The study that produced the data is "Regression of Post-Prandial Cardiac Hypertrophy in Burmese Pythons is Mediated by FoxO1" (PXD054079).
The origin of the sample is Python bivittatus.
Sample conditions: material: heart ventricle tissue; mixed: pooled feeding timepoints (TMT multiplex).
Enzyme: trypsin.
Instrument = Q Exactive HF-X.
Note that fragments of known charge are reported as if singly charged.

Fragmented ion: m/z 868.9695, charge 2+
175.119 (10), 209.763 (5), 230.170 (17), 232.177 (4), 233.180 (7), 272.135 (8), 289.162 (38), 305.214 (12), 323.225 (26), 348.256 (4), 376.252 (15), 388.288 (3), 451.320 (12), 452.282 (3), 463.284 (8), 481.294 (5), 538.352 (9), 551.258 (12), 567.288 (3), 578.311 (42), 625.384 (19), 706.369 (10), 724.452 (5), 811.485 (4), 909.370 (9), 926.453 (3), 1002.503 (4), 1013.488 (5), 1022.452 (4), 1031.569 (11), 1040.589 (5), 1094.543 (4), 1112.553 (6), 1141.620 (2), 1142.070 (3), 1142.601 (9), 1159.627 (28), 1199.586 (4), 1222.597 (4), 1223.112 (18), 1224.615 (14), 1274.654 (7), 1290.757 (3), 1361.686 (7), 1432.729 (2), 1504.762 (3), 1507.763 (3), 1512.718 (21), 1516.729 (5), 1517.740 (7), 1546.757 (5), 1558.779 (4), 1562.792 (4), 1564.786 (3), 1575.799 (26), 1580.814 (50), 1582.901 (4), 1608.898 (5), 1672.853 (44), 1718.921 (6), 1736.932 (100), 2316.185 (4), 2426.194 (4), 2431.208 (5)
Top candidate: [TMTpro]-ASN[Deamidated]QYGSVSSK[TMTpro]
Confidence: firm, 99%
Elemental formula: C62[13C]14H123N15[15N]4O26
Calculated monoisotopic mass: 1735.9238 Da
Error: +0.4 ppm
Backbone bonds with an ion: 9 of 10
Protein match: Titin (TTN, A0A9F5I8Y1)
Location: 4767-4777
Interpreted peaks: [(1736.932, "prec"), (578.311, "b3"), (1159.627, "y8"), (625.384, "y3"), (376.252, "b1"), (451.320, "y1"), (305.214, "tag ion"), (1031.569, "y7"), (706.369, "b4"), (1142.601, "y8-NH3"), (538.352, "y2"), (463.284, "b2"), (1274.654, "y9"), (1361.686, "y10"), (1112.553, "b8"), (724.452, "y4"), (1013.488, "b7"), (1199.586, "b9"), (811.485, "y5"), (1094.543, "b8-H2O"), (348.256, "a1"), (926.453, "b6"), (1141.620, "y8-H2O")]